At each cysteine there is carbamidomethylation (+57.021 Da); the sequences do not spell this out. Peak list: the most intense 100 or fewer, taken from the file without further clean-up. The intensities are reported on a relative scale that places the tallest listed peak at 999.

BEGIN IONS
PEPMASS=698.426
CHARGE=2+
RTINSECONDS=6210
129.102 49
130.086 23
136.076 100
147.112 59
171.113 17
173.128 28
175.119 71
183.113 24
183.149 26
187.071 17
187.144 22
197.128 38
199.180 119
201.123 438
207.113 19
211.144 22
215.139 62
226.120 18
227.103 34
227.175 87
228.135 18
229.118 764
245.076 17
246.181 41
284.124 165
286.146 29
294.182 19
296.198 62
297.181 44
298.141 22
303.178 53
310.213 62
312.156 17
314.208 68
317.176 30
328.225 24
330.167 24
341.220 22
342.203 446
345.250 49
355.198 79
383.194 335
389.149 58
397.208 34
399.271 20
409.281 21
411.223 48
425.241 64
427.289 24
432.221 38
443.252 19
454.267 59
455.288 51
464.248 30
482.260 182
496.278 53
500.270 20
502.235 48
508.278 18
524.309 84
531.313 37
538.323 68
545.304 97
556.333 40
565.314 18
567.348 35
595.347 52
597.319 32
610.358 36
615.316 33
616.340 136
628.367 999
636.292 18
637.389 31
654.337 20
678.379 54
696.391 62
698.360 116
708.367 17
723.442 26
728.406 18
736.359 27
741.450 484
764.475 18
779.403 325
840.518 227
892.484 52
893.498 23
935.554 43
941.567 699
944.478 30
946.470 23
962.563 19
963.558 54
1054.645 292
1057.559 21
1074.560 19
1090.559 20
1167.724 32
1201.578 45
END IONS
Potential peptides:
* DLLITVLPGEVVK (high, 98%)
Modifications: none
Measured neutral mass: 1394.837 Da
Labelled peaks:
147.112,y1
246.181,y2
345.250,y3
531.313,y5
628.367,y6
741.450,y7
840.518,y8
941.567,y9
1054.645,y10
1167.724,y11
229.118,b2
342.203,b3
455.288,b4
556.333,b5
129.102,y1-H2O
130.086,y1-NH3
328.225,y3-NH3
610.358,y6-H2O
723.442,y7-H2O
538.323,b5-H2O
637.389,b6-H2O
201.123,a2
314.208,a3
427.289,a4
183.149,LP-CO internal
187.071,GE internal
187.144,IT-CO internal
197.128,IT-H2O internal
199.180,LL-CO internal
211.144,LP internal
215.139,IT internal
227.175,LL internal
284.124,PGE internal
310.213,VLP internal
383.194,PGEV internal
397.208,LPGE internal
482.260,PGEVV internal

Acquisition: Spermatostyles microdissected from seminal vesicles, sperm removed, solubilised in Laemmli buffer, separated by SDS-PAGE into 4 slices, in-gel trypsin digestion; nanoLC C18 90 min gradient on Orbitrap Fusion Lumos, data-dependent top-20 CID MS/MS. Sample conditions: organism: Cuerna striata; material: spermatostyles (pooled from several males); extract: SDS-PAGE gel slice, in-gel tryptic digest; fraction: gel slice 2. Proteolysis: trypsin. Mass spectrometer: Orbitrap Fusion Lumos.